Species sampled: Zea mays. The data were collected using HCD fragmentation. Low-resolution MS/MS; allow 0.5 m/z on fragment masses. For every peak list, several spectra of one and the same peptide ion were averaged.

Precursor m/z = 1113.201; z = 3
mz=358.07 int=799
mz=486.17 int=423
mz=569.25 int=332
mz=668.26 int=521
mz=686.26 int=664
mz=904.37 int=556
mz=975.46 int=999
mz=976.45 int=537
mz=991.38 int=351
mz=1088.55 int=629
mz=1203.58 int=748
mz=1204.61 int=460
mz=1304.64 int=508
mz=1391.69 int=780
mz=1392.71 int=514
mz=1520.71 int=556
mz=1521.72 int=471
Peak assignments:
569.25	b6-H2O
668.26	b7-H2O
686.26	b7
904.37	b9
975.46	y9
976.45	y9 isotope
991.38	b10
1088.55	y10
1203.58	y11
1204.61	y11 isotope
1304.64	y12
1391.69	y13
1392.71	y13 isotope
1520.71	y14
1521.72	y14 isotope
Interpretation: TAPMEGVAFSPDDLDTAVESTDIDTEIGSLIK
Match probability: 90%
Theoretical neutral mass: 3336.5807 Da; Backbone bonds with an ion: 9 of 31; Residues the ladder does not order: T1-V7, A8-F9, P11-V18, D24-K32